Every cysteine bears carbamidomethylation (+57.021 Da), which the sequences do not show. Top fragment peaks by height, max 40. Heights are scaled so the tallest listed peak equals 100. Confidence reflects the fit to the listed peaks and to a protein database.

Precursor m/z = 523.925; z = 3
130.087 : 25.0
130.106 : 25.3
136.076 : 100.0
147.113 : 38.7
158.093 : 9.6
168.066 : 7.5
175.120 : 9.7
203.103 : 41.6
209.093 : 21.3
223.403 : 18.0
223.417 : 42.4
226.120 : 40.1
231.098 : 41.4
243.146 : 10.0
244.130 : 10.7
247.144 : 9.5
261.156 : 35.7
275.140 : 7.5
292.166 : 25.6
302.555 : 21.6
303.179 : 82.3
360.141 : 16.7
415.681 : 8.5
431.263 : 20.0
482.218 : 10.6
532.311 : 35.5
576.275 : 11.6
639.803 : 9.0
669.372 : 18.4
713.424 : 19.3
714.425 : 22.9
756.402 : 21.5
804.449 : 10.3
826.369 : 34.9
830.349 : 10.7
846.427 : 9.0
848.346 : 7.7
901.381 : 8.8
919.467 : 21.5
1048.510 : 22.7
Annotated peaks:
y1 147.11
y2 261.16
y4 431.26
y5 532.31
y6 669.37
y7 756.40
y8 919.47
y9 1048.51
y11^2 639.80
b2 292.17
y1-NH3 130.09
y2-H2O 243.15
y2-NH3 244.13
b2-NH3 275.14
internal TE-CO 203.10
internal TE 231.10
internal TEE 360.14
imm. Y 136.08
Proposed peptide: YKTEEYSHTAVNK
ID confidence: 0.99
Mods: none
Calculated monoisotopic mass: 1568.7471 Da
Backbone bonds with an ion: 9 of 12
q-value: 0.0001
Source protein: Alkaline/neutral invertase (KK1_007437, A0A151U5Z4)
Species: Cajanus cajan
Neutral mass: 1568.753 Da

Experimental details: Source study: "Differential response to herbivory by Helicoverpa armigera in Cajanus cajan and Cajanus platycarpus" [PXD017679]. The origin of the sample is Cajanus cajan. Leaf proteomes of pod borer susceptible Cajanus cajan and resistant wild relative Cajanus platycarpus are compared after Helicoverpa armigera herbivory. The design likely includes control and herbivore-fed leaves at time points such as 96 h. The sample: material: leaf. Protein cleavage by trypsin. The data come from Q Exactive HF.